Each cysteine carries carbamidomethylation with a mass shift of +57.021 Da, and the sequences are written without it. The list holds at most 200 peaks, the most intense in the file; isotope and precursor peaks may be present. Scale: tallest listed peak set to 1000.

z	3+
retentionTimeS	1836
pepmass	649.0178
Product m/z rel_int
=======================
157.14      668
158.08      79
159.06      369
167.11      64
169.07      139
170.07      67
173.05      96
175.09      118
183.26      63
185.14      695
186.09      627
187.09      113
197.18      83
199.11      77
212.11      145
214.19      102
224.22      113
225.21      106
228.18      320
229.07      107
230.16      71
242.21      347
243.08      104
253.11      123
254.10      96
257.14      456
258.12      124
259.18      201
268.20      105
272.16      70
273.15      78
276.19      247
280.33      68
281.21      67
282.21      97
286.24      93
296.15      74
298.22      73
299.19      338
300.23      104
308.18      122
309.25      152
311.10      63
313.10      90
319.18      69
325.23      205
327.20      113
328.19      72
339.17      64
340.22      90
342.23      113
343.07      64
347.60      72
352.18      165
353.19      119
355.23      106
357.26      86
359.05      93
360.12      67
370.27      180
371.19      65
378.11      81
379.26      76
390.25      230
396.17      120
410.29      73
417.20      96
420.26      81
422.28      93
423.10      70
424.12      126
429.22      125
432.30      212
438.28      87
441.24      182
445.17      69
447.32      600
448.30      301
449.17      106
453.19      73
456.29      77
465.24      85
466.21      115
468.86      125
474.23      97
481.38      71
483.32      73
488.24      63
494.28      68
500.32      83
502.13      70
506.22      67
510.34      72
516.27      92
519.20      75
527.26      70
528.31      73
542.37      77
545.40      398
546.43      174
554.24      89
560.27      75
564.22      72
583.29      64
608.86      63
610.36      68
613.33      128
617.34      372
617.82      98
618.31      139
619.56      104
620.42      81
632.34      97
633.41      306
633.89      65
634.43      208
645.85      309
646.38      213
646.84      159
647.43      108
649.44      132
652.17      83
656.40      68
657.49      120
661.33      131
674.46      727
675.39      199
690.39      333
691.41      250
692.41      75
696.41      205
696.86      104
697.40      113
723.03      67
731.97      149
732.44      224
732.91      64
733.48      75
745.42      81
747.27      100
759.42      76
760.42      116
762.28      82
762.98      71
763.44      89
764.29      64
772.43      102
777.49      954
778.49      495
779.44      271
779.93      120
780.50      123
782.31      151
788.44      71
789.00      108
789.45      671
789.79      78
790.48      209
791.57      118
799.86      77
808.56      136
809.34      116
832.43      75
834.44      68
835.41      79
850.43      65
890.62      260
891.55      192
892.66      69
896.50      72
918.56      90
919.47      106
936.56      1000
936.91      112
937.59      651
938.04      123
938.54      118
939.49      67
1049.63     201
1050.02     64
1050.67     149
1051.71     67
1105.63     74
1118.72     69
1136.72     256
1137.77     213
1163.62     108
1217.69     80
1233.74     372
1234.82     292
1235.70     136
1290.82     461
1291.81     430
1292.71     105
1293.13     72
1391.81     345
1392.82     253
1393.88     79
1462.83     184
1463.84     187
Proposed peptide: IAGQLATGPSIFDELREK (firm)
Modifications: none
Molecular formula: C86H141N23O28
Calculated mass: 1944.0316 Da
Matched intensity: 34%
Bond coverage: 15 of 17
From protein: Uncharacterized protein (CHLRE_03g167400v5, A0A2K3DWT8)
Protein's organism: Chlamydomonas reinhardtii
Identified fragments: 276.19 -> y2; 432.30 -> y3; 545.40 -> y4; 674.46 -> y5; 789.45 -> y6; 936.56 -> y7; 1049.63 -> y8; 1136.72 -> y9; 1233.74 -> y10; 617.34 -> y10++; 1290.82 -> y11; 645.85 -> y11++; 1391.81 -> y12; 696.41 -> y12++; 1462.83 -> y13; 731.97 -> y13++; 788.44 -> y14++; 185.14 -> b2; 242.21 -> b3; 370.27 -> b4; 483.32 -> b5; 896.50 -> b10; 259.18 -> y2-NH3; 656.40 -> y5-H2O; 772.43 -> y6-NH3; 918.56 -> y7-H2O; 224.22 -> b3-H2O; 157.14 -> a2; 214.19 -> a3; 371.19 -> b4 iso1; 546.43 -> y4 iso1; 675.39 -> y5 iso1; 1137.77 -> y9 iso1; 1234.82 -> y10 iso1; 1291.81 -> y11 iso1; 1392.82 -> y12 iso1; 1463.84 -> y13 iso1

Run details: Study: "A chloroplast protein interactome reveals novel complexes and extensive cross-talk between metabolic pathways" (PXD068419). The sample is from Chlamydomonas reinhardtii. Cryo-ground cells, digitonin solubilization, anti-FLAG magnetic bead pull-down with 3xFLAG peptide elution, short SDS-PAGE, in-gel trypsin digestion; nanoLC C18 30-min gradient, Orbitrap Fusion Lumos DDA positive mode, HCD ion-trap MS2. Conditions of this sample: material: cells; genotype: expressing Venus-3xFLAG-tagged chloroplast protein; treatment: anti-FLAG affinity purification; medium: TP medium, air bubbling, 150 umol photons m-2 s-1 light; extract: FLAG pull-down eluate, in-gel tryptic digest. The digestion used trypsin. The instrument was Orbitrap Fusion Lumos. Fragment masses are of low resolution, good to about 0.5 m/z.